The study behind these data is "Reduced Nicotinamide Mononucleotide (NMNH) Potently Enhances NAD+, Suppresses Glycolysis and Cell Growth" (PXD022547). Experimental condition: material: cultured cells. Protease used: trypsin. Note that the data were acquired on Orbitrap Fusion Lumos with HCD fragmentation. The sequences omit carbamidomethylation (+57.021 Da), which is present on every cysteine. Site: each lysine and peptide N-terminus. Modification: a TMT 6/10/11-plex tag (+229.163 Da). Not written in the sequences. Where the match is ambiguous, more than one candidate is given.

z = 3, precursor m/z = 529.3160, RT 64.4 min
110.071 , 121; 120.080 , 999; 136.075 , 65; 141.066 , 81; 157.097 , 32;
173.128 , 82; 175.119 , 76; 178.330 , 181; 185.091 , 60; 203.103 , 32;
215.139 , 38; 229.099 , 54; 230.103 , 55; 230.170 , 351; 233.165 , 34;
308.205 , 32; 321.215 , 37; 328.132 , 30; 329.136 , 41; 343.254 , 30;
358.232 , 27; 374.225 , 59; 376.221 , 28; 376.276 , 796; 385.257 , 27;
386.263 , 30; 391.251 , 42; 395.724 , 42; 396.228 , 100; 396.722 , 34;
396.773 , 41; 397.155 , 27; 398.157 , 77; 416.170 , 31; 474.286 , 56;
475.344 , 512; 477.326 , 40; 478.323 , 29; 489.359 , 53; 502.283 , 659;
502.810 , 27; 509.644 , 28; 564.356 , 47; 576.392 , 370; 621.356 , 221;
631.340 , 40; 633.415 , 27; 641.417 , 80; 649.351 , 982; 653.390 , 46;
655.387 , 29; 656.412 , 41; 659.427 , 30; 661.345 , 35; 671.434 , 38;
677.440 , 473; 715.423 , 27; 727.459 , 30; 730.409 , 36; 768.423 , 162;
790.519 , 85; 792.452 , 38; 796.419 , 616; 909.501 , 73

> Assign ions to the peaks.
376.276: y1; 475.344: y2; 576.392: y3; 677.440: y4; 790.519: y5; 374.225: b2; 502.283: b3; 649.351: b4; 796.419: b5; 909.501: b6; 659.427: y4-H2O; 631.340: b4-H2O; 474.286: a3; 621.356: a4; 768.423: a5; 185.091: TT-H2O internal; 203.103: TT internal; 215.139: IT internal; 120.080: imm. F; 230.170: whole tag

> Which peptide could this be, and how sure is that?
GSQFFITTVK
Match confidence: 0.99

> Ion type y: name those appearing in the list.
y1, y2, y3, y4 and y5.

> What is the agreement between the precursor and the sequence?
Calculation gives m/z 529.3167, hence an error of -1.2 ppm.

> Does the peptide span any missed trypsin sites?
No.

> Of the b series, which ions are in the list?
b2, b3, b4, b5 and b6.